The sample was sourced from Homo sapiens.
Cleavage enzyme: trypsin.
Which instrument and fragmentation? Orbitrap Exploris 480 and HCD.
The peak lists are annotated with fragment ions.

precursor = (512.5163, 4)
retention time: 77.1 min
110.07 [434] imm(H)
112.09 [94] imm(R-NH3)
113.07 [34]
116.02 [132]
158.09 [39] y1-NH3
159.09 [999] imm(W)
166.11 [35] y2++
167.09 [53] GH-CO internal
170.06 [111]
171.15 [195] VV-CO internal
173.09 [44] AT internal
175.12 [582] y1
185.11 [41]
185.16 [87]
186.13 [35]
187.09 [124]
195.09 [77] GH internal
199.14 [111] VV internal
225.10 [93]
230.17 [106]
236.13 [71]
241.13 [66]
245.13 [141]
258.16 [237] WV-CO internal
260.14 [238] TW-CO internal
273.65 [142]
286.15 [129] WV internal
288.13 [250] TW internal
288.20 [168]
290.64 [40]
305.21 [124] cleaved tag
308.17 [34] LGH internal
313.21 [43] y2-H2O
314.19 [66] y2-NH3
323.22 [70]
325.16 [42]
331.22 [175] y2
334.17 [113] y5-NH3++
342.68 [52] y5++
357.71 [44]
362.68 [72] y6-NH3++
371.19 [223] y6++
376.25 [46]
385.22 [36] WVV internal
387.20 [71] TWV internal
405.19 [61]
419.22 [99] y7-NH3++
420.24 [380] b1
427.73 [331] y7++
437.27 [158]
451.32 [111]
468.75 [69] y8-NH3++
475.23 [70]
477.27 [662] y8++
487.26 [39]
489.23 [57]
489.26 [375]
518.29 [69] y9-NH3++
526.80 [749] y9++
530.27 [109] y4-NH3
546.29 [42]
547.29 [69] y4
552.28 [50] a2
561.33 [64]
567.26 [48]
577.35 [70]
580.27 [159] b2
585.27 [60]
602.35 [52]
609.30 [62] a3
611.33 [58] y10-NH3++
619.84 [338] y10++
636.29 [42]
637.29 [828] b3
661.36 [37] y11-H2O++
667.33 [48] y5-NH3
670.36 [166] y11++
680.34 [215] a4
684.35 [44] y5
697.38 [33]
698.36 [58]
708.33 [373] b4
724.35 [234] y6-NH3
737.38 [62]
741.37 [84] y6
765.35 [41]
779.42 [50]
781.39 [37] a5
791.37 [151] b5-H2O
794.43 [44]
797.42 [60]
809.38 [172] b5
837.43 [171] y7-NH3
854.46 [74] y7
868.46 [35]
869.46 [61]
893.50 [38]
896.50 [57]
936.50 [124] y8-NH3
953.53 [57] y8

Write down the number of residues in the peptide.
It has 15 residues.

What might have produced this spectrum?
(+304.21)-DC(+57.02)GATWVVLGHSERR
ID confidence: 99%
Runners-up: none close

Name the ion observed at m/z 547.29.
The signal at m/z 547.29 is annotated y4: the last 4 residues (SERR), charge 1+.

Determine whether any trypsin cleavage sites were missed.
1, located after R14.

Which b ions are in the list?
b1, b2, b3, b4 and b5.

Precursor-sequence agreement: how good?
A theoretical m/z of 512.5170 puts the error at -1.4 ppm.